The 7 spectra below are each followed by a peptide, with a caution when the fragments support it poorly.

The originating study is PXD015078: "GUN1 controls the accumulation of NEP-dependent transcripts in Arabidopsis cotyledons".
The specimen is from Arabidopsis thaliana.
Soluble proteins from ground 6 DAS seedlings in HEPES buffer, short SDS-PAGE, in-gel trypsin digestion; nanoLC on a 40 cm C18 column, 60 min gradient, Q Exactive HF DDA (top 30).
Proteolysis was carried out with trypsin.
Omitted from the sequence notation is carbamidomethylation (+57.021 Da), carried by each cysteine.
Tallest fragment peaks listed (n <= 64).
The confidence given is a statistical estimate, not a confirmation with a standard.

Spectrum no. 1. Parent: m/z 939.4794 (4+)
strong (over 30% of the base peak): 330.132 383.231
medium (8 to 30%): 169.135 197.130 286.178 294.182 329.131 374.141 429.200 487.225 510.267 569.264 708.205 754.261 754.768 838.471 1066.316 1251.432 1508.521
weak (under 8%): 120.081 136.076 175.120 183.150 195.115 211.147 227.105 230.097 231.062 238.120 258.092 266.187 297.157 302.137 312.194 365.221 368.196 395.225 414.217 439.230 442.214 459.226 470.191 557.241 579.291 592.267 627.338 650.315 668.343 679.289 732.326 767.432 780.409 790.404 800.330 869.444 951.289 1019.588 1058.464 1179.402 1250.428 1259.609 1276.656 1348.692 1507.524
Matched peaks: imm(Y) at 136.076 | b2 at 231.062 | y3 at 286.178 | int. PPV at 294.182 | int. PAQ at 297.157 | a3 at 302.137 | int. PLT at 312.194 | b3 at 330.132 | y4-H2O at 365.221 | int. APAQ at 368.196 | int. PEM(+15.99) at 374.141 | y4 at 383.231 | b4 at 429.200 | int. PAQAA at 439.230 | int. PEM(+15.99)I at 487.225 | int. PAQAAA at 510.267 | b5 at 592.267 | int. PLTTVD at 627.338 | b6 at 679.289 | b7-H2O at 732.326 | y8 at 869.444 | b13 at 1259.609
ID: DDVVYSAPAQAAAPVTLVQEAPLTTVDYPEM(+15.99)IPPVA, probability 90%
Precursor error: +4.9 ppm
Cleavages seen: 9 of 35
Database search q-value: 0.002

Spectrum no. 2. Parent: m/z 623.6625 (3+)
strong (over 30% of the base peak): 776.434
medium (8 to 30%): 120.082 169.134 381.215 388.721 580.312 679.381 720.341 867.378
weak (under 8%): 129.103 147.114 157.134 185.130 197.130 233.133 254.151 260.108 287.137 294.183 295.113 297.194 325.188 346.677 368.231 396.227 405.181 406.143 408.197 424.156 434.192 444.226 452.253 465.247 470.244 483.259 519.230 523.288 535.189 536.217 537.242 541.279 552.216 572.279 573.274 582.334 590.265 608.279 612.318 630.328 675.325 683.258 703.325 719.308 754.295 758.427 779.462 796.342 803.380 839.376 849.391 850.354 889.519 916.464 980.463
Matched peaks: imm(F) at 120.082 | y1-H2O at 129.103 | y1 at 147.114 | a2 at 157.134 | int. PV-CO at 169.134 | b2 at 185.130 | int. PV at 197.130 | int. PVG at 254.151 | int. MQ at 260.108 | int. GAAS at 287.137 | y2 at 294.183 | int. FM(+15.99) at 295.113 | int. PVGA at 325.188 | y3 at 381.215 | y8^2 at 388.721 | int. PVGAA at 396.227 | int. QEF at 405.181 | int. EFM(+15.99)-H2O at 406.143 | int. FM(+15.99)I at 408.197 | int. EFM(+15.99) at 424.156 | b4 at 444.226 | y4 at 452.253 | int. PVGAAS at 483.259 | y5 at 523.288 | int. MQEF at 536.217 | int. EFM(+15.99)I at 537.242 | int. QEFM(+15.99) at 552.216 | b5 at 573.274 | y6 at 580.312 | y7 at 679.381 | b6 at 720.341 | y8-H2O at 758.427 | y8 at 776.434 | b7-CH4SO at 803.380 | b7-NH3 at 850.354 | b7 at 867.378 | y9 at 889.519 | b8-CH4SO at 916.464 | b8 at 980.463
ID: LAMQEFM(+15.99)ILPVGAASFK, probability 99%
Precursor error: +4.3 ppm
Cleavages seen: 14 of 16
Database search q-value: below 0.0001

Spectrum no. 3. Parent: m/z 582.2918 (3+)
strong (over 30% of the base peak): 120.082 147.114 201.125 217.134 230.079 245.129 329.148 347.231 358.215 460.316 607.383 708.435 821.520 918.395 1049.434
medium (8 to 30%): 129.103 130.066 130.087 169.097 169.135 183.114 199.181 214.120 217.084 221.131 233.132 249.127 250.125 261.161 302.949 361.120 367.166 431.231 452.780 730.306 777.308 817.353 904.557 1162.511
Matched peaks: imm(F) at 120.082 | y1-H2O at 129.103 | y1-NH3 at 130.087 | y1 at 147.114 | int. LS-H2O at 183.114 | int. LS at 201.125 | b2 at 214.120 | int. SE at 217.084 | int. TF-CO at 221.131 | int. ND at 230.079 | int. TF at 249.127 | int. FL at 261.161 | b3 at 329.148 | y3 at 347.231 | int. NDM at 361.120 | y4 at 460.316 | y5 at 607.383 | y6 at 708.435 | b7 at 777.308 | y7 at 821.520 | y8-CH4SO at 904.557
ID: VNDMTSEM(+15.99)ITFLSIK, probability 65% or VNDM(+15.99)TSEMITFLSIK, probability 30%
Too few site-determining ions to place the modification firmly.

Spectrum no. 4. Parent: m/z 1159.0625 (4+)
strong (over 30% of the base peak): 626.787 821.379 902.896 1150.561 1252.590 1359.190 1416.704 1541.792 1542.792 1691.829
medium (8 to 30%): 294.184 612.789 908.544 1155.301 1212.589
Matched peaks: y2 at 294.184 | b11^2 at 626.787 | b14^2 at 821.379 | b15^2 at 902.896 | y8 at 908.544 | y20^2 at 1150.561 | b11 at 1252.590 | y13 at 1541.792 | y13 isotope at 1542.792
ID: TGTQHEFTVNHPYEYITSVEGTYAHTQPYNCVVLTSLTFK, probability 60% or anything else, probability 40%

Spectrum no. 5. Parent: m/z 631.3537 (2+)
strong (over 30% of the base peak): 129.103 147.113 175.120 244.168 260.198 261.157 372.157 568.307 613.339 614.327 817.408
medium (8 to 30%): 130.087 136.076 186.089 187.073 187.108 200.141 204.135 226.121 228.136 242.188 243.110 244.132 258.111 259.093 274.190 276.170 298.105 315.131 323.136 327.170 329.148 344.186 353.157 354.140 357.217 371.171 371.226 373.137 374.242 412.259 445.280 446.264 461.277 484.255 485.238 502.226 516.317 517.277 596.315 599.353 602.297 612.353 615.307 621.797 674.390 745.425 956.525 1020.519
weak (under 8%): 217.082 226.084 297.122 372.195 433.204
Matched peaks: y1-H2O at 129.103 | y1-NH3 at 130.087 | y1 at 147.113 | b2 at 242.188 | y2 at 260.198 | y3-NH3 at 357.217 | b3-NH3 at 372.195 | y3 at 374.242 | y4 at 461.277 | p-CH4SO^2 at 599.353 | y7 at 674.390 | y8 at 745.425 | y10-CH4SO at 956.525 | y10 at 1020.519
ID: KIM(+15.99)QAAAASNLK, probability 99%
Precursor error: +5.4 ppm
Cleavages seen: 7 of 11
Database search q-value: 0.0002

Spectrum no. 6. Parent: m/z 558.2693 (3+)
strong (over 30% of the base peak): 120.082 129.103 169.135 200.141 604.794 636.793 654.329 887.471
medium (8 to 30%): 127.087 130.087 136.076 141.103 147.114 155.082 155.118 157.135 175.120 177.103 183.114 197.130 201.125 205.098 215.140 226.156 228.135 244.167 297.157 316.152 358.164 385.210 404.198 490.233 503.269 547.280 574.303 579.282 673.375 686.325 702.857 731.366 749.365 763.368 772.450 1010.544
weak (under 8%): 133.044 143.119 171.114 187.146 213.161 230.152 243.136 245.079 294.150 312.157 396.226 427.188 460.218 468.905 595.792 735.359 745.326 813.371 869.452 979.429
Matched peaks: imm(F) at 120.082 | y1-H2O at 129.103 | y1-NH3 at 130.087 | y1 at 147.114 | a2 at 177.103 | b2 at 205.098 | y2-CH4SO at 230.152 | y2 at 294.150 | int. PVD at 312.157 | int. VDT at 316.152 | int. DTSR at 460.218 | y10-CH4SO^2 at 547.280 | y10^2 at 579.282 | y11-CH4SO^2 at 604.794 | y11^2 at 636.793 | y12-CH4SO^2 at 654.329 | y12^2 at 686.325 | y14-CH4SO^2 at 731.366 | y7-CH4SO at 749.365 | y14^2 at 763.368 | y7 at 813.371
ID: FGPVDTSRPGMFSM(+15.99)K, probability 90% or FGPVDTSRPGM(+15.99)FSMK, probability 10%
Too few site-determining ions to place the modification firmly.
Precursor error: +6.7 ppm
Cleavages seen: 8 of 14
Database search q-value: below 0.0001

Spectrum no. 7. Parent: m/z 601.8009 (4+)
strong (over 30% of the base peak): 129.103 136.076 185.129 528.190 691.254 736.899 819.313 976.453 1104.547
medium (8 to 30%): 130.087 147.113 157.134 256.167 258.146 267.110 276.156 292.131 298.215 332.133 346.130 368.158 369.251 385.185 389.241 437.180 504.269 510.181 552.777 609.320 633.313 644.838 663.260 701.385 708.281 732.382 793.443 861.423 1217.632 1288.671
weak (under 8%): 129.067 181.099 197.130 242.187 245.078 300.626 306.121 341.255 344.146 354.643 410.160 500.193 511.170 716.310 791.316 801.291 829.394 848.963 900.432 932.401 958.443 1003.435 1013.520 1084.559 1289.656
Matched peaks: y1-H2O at 129.103 | y1-NH3 at 130.087 | imm(Y) at 136.076 | y1 at 147.113 | int. IA-CO at 157.134 | int. IA at 185.129 | int. IK at 242.187 | int. DE at 245.078 | int. ALA at 256.167 | y2-H2O at 258.146 | b2 at 267.110 | y2 at 276.156 | int. YQ at 292.131 | int. IAL at 298.215 | int. DEV at 344.146 | b5^2 at 346.130 | b3 at 368.158 | int. IALA at 369.251 | y3 at 389.241 | b6^2 at 410.160 | a4 at 500.193 | y4 at 504.269 | b4-H2O at 510.181 | b4 at 528.190 | y9^2 at 552.777 | y10^2 at 609.320 | y5 at 633.313 | y11^2 at 644.838 | a5 at 663.260 | b5 at 691.254 | y12^2 at 701.385 | y6 at 732.382 | y13^2 at 736.899 | a6 at 791.316 | y14^2 at 793.443 | b6 at 819.313 | y15-NH3^2 at 848.963 | y7 at 861.423 | b7 at 932.401 | y8-H2O at 958.443 | y8 at 976.453 | b8 at 1003.435 | y9 at 1104.547 | y10 at 1217.632 | y11 at 1288.671
ID: HETCYQIALAIKDEVEDLEK, probability 99%
Precursor error: +4.9 ppm
Cleavages seen: 18 of 19
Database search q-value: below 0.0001